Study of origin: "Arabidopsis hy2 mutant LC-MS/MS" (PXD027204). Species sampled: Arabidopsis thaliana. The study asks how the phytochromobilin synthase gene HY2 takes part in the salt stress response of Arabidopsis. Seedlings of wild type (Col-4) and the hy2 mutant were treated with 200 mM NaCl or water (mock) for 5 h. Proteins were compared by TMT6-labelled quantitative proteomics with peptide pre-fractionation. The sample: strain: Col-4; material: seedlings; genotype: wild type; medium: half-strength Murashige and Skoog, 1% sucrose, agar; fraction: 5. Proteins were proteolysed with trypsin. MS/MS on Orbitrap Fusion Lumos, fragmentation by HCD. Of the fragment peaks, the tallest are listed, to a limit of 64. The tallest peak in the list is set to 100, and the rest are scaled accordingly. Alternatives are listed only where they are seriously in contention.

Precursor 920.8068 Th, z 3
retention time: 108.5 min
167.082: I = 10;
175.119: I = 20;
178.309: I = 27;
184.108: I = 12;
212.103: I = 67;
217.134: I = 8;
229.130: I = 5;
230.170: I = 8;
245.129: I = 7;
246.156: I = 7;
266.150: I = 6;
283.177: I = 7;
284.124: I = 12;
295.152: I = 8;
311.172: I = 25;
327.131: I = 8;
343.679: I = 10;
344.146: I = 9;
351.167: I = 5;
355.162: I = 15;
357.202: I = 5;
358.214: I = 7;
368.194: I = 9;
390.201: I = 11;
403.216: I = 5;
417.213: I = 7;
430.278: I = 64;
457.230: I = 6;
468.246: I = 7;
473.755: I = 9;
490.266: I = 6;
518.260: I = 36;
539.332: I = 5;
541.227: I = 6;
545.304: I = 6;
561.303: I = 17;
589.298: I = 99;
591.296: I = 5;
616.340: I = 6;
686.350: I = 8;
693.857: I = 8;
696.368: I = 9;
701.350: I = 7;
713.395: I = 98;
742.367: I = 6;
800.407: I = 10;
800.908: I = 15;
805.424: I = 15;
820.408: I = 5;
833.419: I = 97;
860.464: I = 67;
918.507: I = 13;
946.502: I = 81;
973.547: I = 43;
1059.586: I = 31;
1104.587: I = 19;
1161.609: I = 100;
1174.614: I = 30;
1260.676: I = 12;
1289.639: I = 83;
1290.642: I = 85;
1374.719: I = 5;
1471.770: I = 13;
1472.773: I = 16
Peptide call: (tmt)-C(cam)QAPFLLDDPNVGMLFPADAIAR
P(correct): 75%
Also possible: (tmt)-C(cam)QAPFLLDDPNVGMIFPADAIAR [25%]
Peaks accounted for, taking the likeliest candidate: 175.119 y1, 184.108 int. PN-CO, 212.103 int. PN, 217.134 int. PF-CO, 229.130 y2-NH3, 230.170 cleaved tag, 245.129 int. PF, 246.156 y2, 284.124 int. PAD, 311.172 int. PNV, 327.131 int. DPN, 344.146 int. LDD, 355.162 int. PADA, 357.202 y7^2+, 358.214 int. PFL, 368.194 int. PNVG, 390.201 b1, 430.278 y4, 457.230 int. LLDD, 468.246 int. PADAI, 490.266 a2, 518.260 b2, 545.304 y5, 561.303 a3, 589.298 b3, 616.340 y6, 686.350 b4, 696.368 y7-NH3, 701.350 int. PFLLDD, 713.395 y7, 805.424 a5, 833.419 b5, 860.464 y8, 918.507 a6, 946.502 b6, 973.547 y9, 1059.586 b7, 1104.587 y10, 1161.609 y11, 1174.614 b8, 1260.676 y12, 1289.639 b9, 1290.642 b9 13C, 1374.719 y13, 1471.770 y14, 1472.773 y14 13C